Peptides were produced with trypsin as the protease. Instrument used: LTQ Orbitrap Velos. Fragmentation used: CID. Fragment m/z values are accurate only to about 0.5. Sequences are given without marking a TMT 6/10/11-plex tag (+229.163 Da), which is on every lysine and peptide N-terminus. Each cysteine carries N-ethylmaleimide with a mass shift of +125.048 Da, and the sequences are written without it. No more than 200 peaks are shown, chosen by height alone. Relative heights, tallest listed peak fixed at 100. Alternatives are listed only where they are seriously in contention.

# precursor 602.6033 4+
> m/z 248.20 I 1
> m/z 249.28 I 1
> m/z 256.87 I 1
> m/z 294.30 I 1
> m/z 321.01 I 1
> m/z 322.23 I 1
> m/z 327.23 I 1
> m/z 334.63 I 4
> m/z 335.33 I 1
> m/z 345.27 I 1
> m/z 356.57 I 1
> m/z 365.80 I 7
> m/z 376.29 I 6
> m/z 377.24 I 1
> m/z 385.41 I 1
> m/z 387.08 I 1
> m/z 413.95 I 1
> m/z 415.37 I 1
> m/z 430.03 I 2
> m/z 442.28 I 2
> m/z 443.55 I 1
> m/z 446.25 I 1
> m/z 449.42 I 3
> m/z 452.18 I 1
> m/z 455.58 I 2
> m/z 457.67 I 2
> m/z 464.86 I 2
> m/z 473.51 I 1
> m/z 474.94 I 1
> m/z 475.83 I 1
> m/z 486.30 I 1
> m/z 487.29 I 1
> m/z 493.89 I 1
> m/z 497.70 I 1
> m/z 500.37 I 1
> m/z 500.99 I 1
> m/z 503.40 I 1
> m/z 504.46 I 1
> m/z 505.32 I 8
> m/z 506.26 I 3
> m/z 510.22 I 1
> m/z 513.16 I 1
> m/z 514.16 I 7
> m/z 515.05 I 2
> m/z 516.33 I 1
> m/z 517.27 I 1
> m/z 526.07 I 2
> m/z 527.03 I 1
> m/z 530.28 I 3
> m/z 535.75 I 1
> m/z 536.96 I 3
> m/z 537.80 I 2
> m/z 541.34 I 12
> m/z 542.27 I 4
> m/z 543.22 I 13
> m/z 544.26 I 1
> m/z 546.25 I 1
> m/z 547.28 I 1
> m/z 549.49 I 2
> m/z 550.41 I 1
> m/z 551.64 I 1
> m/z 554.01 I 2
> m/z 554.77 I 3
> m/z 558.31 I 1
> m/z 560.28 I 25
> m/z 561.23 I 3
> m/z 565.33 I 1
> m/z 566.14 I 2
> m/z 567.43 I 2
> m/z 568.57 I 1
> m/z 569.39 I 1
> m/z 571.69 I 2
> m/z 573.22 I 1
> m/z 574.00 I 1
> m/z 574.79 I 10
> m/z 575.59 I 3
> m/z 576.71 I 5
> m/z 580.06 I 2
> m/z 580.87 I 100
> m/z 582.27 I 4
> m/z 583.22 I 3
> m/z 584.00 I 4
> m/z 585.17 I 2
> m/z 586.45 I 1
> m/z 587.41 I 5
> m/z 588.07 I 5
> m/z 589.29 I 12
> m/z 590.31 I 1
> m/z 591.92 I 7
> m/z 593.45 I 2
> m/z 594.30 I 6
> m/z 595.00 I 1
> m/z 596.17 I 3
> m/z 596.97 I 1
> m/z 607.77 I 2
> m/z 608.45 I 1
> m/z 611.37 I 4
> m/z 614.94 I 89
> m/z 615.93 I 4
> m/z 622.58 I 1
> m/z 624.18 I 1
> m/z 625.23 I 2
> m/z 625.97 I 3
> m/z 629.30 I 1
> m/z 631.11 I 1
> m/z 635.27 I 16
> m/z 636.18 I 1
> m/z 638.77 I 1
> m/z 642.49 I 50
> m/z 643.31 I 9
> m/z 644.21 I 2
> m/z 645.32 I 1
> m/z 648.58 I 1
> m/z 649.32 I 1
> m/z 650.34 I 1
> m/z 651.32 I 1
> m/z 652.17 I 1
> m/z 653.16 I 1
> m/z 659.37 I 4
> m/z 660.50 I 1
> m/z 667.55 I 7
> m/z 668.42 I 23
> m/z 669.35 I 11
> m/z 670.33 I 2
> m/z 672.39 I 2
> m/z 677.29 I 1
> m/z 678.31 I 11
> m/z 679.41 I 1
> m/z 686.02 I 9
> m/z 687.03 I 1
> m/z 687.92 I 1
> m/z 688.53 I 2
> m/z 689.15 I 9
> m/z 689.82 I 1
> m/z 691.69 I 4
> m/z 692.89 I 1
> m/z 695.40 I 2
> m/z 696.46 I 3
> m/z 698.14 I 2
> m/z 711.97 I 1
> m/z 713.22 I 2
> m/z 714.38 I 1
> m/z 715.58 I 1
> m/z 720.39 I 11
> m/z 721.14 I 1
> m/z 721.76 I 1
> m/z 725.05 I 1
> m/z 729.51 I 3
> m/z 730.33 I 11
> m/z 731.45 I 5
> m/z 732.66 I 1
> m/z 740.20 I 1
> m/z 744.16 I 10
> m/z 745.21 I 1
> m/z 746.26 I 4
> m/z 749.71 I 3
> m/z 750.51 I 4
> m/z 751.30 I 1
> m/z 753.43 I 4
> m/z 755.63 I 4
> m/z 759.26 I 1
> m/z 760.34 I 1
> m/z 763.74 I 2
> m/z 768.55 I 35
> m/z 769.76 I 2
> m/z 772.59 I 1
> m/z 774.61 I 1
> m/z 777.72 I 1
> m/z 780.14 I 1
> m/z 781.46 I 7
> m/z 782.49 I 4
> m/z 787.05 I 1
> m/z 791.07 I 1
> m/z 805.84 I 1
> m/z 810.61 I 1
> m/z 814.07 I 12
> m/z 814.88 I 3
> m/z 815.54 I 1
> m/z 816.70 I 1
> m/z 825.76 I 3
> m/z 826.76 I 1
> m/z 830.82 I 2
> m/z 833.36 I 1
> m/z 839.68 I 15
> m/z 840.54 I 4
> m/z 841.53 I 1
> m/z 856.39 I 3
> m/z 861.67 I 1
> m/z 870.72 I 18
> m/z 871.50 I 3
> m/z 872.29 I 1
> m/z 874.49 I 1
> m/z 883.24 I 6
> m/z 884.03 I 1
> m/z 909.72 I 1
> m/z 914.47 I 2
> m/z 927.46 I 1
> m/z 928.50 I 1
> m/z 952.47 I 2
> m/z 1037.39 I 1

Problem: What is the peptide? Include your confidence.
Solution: VNSLSPADKQQIYEK
Estimated confidence: very high

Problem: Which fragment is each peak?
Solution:
560.28: y10+++
668.42: y3
870.72: b12++
839.68: y10++
589.29: y11+++
814.07: b11++
730.33: b5
669.35: y3 isotope
689.15: y7-H2O++
686.02: b9++
505.32: y2
781.46: y4
376.29: y1
731.45: b5 isotope
506.26: y2 isotope
530.28: b3
377.24: y1 isotope

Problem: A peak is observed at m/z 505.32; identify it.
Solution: Peak at m/z 505.32, assigned y2: the last 2 residues (EK), charge 1+.

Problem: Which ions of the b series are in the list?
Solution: b3, b5, b9, b11 and b12.

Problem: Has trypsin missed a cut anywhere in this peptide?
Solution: missed=1; after K9.